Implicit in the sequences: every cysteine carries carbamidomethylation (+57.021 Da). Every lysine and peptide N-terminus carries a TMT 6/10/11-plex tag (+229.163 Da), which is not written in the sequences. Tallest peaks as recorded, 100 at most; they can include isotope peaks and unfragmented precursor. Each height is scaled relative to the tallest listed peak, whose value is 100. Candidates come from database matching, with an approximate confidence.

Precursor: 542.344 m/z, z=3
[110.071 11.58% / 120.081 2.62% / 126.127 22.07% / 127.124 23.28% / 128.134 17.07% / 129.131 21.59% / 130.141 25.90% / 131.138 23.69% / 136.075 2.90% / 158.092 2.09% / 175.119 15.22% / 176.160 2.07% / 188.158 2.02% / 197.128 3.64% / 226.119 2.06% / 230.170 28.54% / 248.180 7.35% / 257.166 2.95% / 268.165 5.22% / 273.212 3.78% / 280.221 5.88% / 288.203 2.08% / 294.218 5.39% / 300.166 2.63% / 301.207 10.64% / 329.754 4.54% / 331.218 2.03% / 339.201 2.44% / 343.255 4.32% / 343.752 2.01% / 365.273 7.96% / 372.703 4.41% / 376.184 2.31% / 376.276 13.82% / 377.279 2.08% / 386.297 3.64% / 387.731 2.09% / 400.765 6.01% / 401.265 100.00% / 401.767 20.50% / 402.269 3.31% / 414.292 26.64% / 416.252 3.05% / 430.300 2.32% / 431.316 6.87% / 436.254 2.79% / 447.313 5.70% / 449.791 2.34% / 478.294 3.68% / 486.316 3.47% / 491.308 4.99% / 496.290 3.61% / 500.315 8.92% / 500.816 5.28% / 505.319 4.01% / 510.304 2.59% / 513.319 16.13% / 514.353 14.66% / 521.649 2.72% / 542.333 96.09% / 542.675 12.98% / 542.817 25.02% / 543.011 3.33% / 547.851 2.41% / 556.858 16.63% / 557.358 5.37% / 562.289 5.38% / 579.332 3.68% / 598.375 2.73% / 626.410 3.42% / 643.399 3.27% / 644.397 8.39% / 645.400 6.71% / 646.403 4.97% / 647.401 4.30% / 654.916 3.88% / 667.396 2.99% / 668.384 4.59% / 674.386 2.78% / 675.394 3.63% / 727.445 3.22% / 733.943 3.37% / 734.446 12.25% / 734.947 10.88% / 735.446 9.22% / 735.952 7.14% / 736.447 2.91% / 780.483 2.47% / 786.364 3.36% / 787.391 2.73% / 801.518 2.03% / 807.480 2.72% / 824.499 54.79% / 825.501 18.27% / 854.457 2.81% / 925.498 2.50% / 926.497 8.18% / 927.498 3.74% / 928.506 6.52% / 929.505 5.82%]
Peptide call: KVDPTLPVAAR
Reliability: 99%
Not ruled out: none
PTMs: only the fixed ones
Formula: C68[13C]8H131N17[15N]2O19
Share of listed intensity explained: 51%
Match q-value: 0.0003
Annotation: b(3)++ (401.265), y(8) (824.499), whole tag (230.170), tag reporter (130.141), tag reporter (131.138), tag reporter (127.124), tag reporter (126.127), tag reporter (129.131), b(3)++ iso1 (401.767), y(8) iso1 (825.501), tag reporter (128.134), b(6)++ (556.858), y(5) (513.319), y(1) (175.119), b(5)++ (500.315), b(1)++ (294.218), b(6)++ iso1 (557.358), b(5)++ iso1 (500.816), internal PVA (268.165), b(5)-H2O++ (491.308), b(8)++ (654.916), internal PV (197.128), y(5)-NH3 (496.290), y(6) (626.410), b(3)++ iso2 (402.269), y(7) (727.445), y(8)-NH3 (807.480), y(3)-NH3 (300.166), internal PVAA (339.201), b(6)-H2O++ (547.851), b(4)++ (449.791), y(1)-NH3 (158.092), b(3) (801.518), b(2)++ (343.752)

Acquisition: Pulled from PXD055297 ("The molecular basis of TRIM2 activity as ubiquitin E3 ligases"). Organisms in this study: Homo sapiens and Mus musculus. Proteolysis was carried out with trypsin. Fragmentation type: HCD.